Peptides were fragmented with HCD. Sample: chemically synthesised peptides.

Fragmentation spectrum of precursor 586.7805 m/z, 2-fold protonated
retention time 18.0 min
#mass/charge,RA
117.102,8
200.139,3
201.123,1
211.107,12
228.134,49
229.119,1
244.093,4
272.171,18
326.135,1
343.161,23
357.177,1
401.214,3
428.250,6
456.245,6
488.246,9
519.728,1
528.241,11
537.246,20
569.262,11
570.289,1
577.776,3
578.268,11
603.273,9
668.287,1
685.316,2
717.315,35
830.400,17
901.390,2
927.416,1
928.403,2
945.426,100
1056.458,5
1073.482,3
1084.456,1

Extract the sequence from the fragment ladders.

Precursor record: m/z 586.7805 | charge 2+ | neutral mass 1171.546 Da.

Take water plus a proton (19.018) as the start and read the y series from the C-terminus:
y2 272.171: +253.153 = a gap that fits P + R (order open)
y3 401.214: +129.043 = E
y4 488.246: +87.032 = S
y5 603.273: +115.027 = D
y6 717.315: +114.042 = N
y7 830.400: +113.085 = L/I
y8 945.426: +115.026 = D
y9 1073.482: +128.056 = Q
Delta mass, final y ion to intact peptide (MH+): 99.07 = V

b ladder, starting at 1.007 for a proton, read from the N-terminus:
b2 228.134: +227.127 = a gap that fits A + R, or L/I + N, or Q + V (order open)
b3 343.161: +115.027 = D
b4 456.245: +113.084 = L/I
b5 570.289: +114.044 = N
b6 685.316: +115.027 = D
b8 901.390: +216.074 = a gap that fits D + T, or E + S (order open)
Final b -> MH+ less water: 253.15 = a gap that fits P + R (order open)

Sequence with mass gaps: VQDLNDSE[gap 253.153]. L is written for L/I.

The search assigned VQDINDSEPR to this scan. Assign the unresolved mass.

PR accounts for the 253.153 gap (calc. 253.154).
Whole peptide: calculated 1171.547 Da, measured 1171.546.

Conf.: confident, 99%
Marked peaks: a2 = 200.139, int(DI-CO) = 201.123, b2-NH3 = 211.107, b2 = 228.134, int(DI) = 229.119, int(QD) = 244.093, y2 = 272.171, b3-NH3 = 326.135, b3 = 343.161, int(QDI) = 357.177, y3 = 401.214, a4 = 428.250, b4 = 456.245, y4 = 488.246, y9-H2O++ = 528.241, y9++ = 537.246, b5 = 570.289, precursor-H2O++ = 577.776, precursor-NH3++ = 578.268, y5 = 603.273, b6-NH3 = 668.287, b6 = 685.316, y6 = 717.315, y7 = 830.400, b8 = 901.390, y8-H2O = 927.416, y8-NH3 = 928.403, y8 = 945.426, y9-NH3 = 1056.458, y9 = 1073.482